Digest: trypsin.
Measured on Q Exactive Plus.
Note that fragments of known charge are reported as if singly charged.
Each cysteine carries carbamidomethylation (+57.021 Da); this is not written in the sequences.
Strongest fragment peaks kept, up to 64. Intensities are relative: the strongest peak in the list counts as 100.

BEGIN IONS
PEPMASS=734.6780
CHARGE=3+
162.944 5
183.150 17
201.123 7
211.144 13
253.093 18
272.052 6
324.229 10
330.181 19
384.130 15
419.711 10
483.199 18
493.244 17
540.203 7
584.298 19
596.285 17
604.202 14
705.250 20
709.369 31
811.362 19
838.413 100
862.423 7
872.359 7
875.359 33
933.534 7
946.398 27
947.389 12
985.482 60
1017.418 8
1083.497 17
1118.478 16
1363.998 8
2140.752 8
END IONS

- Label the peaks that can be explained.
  [(201.123, "int(VT)"), (253.093, "b2"), (384.130, "b3"), (419.711, "b7(2+)"), (483.199, "b4"), (493.244, "b8(2+)"), (540.203, "y5-CH4SO"), (584.298, "b10-H2O(2+)"), (596.285, "b5"), (604.202, "y5"), (705.250, "y6"), (709.369, "b6"), (811.362, "y8-CH4SO"), (838.413, "b7"), (875.359, "y8"), (946.398, "y9"), (985.482, "b8"), (1118.478, "y11")]

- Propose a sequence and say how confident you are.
  DHMVLLEFVTAAGITHGM[+15.9949]DE
Estimated probability: 0.98

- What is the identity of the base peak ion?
  The ion observed at m/z 838.413 is b7. It represents the first 7 residues (DHMVLLE), charge 1+.

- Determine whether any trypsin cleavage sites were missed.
  Zero.

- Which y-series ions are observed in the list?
  y5, y6, y8, y9 and y11.